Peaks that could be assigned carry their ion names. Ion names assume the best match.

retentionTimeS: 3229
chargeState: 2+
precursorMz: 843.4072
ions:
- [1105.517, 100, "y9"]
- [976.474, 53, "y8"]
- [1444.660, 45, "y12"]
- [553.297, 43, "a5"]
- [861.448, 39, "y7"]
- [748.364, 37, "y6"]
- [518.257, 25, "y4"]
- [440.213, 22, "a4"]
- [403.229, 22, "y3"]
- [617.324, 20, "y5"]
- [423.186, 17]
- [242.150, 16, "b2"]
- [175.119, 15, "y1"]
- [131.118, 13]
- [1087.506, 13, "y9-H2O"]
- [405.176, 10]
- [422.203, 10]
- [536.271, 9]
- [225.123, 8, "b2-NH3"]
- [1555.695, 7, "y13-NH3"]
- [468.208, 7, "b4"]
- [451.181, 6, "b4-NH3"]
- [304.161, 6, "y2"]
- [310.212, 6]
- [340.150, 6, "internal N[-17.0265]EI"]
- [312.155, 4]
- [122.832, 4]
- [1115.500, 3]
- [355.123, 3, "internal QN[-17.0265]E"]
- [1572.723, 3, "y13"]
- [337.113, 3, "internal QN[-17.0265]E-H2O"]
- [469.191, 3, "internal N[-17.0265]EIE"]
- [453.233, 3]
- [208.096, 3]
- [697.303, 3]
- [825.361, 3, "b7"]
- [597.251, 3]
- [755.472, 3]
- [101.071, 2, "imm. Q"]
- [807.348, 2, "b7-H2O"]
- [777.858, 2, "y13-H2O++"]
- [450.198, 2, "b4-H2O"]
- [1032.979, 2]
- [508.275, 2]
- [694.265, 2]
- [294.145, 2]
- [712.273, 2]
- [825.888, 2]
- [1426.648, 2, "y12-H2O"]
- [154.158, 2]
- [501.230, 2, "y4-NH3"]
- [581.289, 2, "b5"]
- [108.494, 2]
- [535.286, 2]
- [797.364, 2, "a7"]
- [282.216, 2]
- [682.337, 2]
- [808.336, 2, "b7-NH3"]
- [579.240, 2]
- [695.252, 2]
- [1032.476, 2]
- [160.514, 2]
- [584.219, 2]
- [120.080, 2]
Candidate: LQN[-17.0265]EIEDLMVDVER (confidence 75%)

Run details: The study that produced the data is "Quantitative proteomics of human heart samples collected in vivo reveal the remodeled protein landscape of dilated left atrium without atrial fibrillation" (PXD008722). The origin of the sample is Homo sapiens. Recorded for this sample: material: right atrium biopsy; clinical group: mitral valve regurgitation; fraction: 10. Digestion enzyme: trypsin. Precursors were fragmented using HCD; instrument: Q Exactive.